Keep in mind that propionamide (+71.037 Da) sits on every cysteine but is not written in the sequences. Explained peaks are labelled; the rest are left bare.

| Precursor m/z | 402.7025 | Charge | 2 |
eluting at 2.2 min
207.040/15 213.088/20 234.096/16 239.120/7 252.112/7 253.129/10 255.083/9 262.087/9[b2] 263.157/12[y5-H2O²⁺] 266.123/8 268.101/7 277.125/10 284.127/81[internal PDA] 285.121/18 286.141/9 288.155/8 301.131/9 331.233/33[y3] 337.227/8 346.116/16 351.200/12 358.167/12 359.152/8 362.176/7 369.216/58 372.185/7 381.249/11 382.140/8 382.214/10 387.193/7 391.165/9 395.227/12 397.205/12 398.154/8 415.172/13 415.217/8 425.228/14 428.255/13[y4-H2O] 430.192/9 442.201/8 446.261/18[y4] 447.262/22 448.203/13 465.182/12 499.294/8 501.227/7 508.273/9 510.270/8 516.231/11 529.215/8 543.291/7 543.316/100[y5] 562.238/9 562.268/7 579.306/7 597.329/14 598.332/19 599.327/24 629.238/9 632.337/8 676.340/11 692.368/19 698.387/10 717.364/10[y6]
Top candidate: SCPDAIK, 95%
Mods: only the fixed ones; Molecular formula: C33H57N9O12S; Error: +7.1 ppm; Bonds covered: 4 of 6; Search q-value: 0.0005; Organism: Homo sapiens; Neutral mass: 803.390 Da; Order not shown by the fragments: A5-K7

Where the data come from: The sample originates from Homo sapiens. For digestion, trypsin was used. The measurements were made on timsTOF Pro.